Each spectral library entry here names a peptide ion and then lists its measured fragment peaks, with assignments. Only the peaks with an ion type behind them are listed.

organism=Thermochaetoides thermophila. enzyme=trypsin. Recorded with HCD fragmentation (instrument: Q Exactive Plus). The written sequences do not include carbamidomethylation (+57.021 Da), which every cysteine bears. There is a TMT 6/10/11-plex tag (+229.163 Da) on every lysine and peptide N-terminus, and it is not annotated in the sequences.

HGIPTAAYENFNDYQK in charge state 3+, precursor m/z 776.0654
120.0805 9 Imm-F
136.0754 35 Imm-Y
207.1125 4 int(AY-CO)
230.1697 20 whole tag
234.1234 5 int(NF-CO)
235.1071 3 int(AY)
252.1337 7 int(PTA-H2O)
262.1181 5 int(NF)
270.1440 6 int(PTA)
293.1125 7 int(YE)
341.1810 7 int(PTAA)
359.2149 20 b5-H2O++
367.2282 7 b1+
368.2192 10 b5++
376.2747 39 y1+
377.1426 3 int(FND)
394.7334 18 b6-H2O++
403.7386 25 b6++
407.1544 5 int(YEN)
424.2497 17 b2+
439.2574 28 b7++
487.3058 8 y2-NH3+
504.3334 39 y2+
509.3384 15 a3+
520.7881 4 b8++
537.3336 100 b3+
585.3099 6 b9++
633.2858 4 int(PTAAYE)
642.3311 4 b10++
667.3970 36 y3+
715.8655 4 b11++
716.3664 6 b11++ isotope
717.4248 4 b5-H2O+
735.4361 9 b5+
778.4756 4 a6+
782.4232 24 y4+
806.4714 22 b6+
849.5146 5 a7+
877.5081 49 b7+
896.4666 36 y5+
1012.5767 4 a8+
1026.5104 3 y6-NH3+
1040.5707 11 b8+
1043.5331 12 y6+
1140.5535 5 y7-NH3+
1157.5771 10 y7+
1169.6182 6 b9+
1170.6155 7 b9+ isotope
1269.5991 4 y8-NH3+
1283.6610 5 b10+
1284.6597 5 b10+ isotope
1286.6161 4 y8+
Chance of being right: 0.99

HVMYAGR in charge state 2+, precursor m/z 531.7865
110.0711 10 Imm-H
112.0866 12 Imm-R-NH3
136.0753 20 Imm-Y
158.0920 23 y1-NH3+
175.1186 52 y1+
215.1135 17 y2-NH3+
230.1697 100 whole tag
232.1398 5 y2+
286.1501 16 y3-NH3+
303.1763 6 y3+
339.2331 21 a1+
367.2282 58 b1+
380.7030 14 b4++
438.3031 8 a2+
466.2399 8 y4+
466.2961 43 b2+
522.7850 9 p-H2O++
523.2769 9 p-NH3++
597.2794 31 y5+
597.3365 58 b3+
696.3485 89 y6+
732.4067 13 a4+
760.4001 43 b4+
831.4385 29 b5+
888.4628 20 b6+
Chance of being right: 0.99

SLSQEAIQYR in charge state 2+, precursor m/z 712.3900
136.0754 11 Imm-Y
158.0921 16 y1-NH3+
175.1185 48 y1+
230.1696 69 whole tag
289.2065 11 a1+
317.2012 44 b1+
321.1548 22 y2-NH3+
338.1804 9 y2+
402.2908 12 a2+
430.2851 23 b2+
449.2125 10 y3-NH3+
466.2415 9 y3+
517.3162 16 b3+
579.3257 7 y4+
645.3749 26 b4+
650.3612 43 y5+
703.3853 38 p-H2O++
746.4233 12 a5+
774.4186 70 b5+
779.4045 13 y6+
817.4611 6 a6+
845.4549 100 b6+
907.4597 15 y7+
930.5469 8 a7+
958.5391 56 b7+
994.4936 56 y8+
1086.5966 37 b8+
1107.5770 37 y9+
Chance of being right: 0.99